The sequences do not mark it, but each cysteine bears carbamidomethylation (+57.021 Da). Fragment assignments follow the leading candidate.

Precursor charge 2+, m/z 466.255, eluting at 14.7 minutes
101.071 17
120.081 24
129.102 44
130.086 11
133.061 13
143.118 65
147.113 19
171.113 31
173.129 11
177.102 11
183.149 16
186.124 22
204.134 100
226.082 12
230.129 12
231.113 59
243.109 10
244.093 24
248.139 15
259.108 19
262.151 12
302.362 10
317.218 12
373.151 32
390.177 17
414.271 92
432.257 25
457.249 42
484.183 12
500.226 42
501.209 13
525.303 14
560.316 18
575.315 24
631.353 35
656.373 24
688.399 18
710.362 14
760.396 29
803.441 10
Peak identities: 101.071: a1; 120.081: imm F; 129.102: y1-H2O; 130.086: y1-NH3; 143.118: IG-CO internal; 147.113: y1; 171.113: IG internal; 186.124: y2-H2O; 204.134: y2; 243.109: NQ internal; 248.139: a2; 259.108: b2-NH3; 317.218: y3; 373.151: b3-NH3; 390.177: b3; 414.271: y4; 457.249: precursor-H2O 2+; 500.226: b4-H2O; 501.209: b4-NH3; 525.303: y5-NH3; 656.373: y6; 710.362: b6-H2O; 803.441: y7
Proposed sequence: QFNQPIGK
Estimated confidence: confident, 99%
Elemental formula: C42H66N12O12; Theoretical neutral mass: 930.4923 Da; Share of listed intensity explained: 67%; Order not fixed by the main ion series: none

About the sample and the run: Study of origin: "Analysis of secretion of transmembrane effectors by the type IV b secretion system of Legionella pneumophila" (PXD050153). Sample species: Legionella pneumophila. The sample was digested using trypsin. MS2 spectra: HCD, acquired on Q Exactive.